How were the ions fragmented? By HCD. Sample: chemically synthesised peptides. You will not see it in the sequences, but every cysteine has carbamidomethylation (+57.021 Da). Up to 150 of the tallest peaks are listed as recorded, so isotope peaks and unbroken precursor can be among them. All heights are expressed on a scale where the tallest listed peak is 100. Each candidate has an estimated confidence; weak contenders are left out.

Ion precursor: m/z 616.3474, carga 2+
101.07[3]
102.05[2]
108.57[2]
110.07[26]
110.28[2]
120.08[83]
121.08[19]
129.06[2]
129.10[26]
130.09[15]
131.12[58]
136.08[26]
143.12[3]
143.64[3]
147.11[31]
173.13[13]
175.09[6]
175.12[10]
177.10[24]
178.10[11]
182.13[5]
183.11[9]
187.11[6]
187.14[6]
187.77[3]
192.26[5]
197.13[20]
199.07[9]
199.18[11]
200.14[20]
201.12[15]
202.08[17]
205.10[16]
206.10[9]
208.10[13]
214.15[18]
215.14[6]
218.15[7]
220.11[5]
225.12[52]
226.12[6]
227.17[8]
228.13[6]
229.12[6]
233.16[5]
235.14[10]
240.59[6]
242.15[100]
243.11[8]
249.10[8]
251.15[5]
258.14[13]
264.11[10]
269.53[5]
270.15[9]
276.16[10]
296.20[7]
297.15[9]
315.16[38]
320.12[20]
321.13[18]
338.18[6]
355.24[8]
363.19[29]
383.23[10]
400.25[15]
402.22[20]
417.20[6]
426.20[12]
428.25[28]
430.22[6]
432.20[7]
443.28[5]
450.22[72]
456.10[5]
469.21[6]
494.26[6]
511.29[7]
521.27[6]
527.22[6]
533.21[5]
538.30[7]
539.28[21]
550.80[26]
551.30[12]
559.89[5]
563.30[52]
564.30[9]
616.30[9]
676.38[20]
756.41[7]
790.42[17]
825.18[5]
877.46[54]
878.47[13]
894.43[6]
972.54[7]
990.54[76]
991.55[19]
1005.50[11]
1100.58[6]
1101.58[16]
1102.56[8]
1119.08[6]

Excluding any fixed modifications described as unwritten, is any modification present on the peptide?
None to report.

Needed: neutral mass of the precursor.
1230.680 Da, which is the difference m/z − 1.00728 multiplied by 2.

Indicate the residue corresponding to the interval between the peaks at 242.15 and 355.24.
The difference is 113.09, which corresponds to leucine or isoleucine (L/I), residue mass 113.08.

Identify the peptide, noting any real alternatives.
IQLSNILSSEK, probability 99%

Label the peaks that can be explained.
y1 = 147.11 | y2 = 276.16 | y3 = 363.19 | y4 = 450.22 | y5 = 563.30 | y6 = 676.38 | y7 = 790.42 | y8 = 877.46 | y9 = 990.54 | b2 = 242.15 | b3 = 355.24 | y1-18 = 129.10 | y1-17 = 130.09 | y2-18 = 258.14 | y9-18 = 972.54 | y10-18 = 1100.58 | y10-17 = 1101.58 | y10-18(2+) = 550.80 | b2-17 = 225.12 | b5-18 = 538.30 | b5-17 = 539.28 | a2 = 214.15 | internal LS-28 = 173.13 | internal LS-18 = 183.11 | internal IL-28 = 199.18 | internal NI-28 = 200.14 | internal LS = 201.12 | internal SN = 202.08 | internal IL = 227.17 | internal NI = 228.13 | internal LSN-18 = 297.15 | internal LSN = 315.16 | internal LSNI = 428.25 | Imm-Q = 101.07 | Imm-E = 102.05 | b2-17 isotope = 226.12 | y10-18(2+) isotope = 551.30 | y5 isotope = 564.30 | y8 isotope = 878.47 | y9 isotope = 991.55

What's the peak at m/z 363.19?
m/z 363.19: y3, the last 3 residues (SEK), charge 1+.

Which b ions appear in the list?
b2 and b3.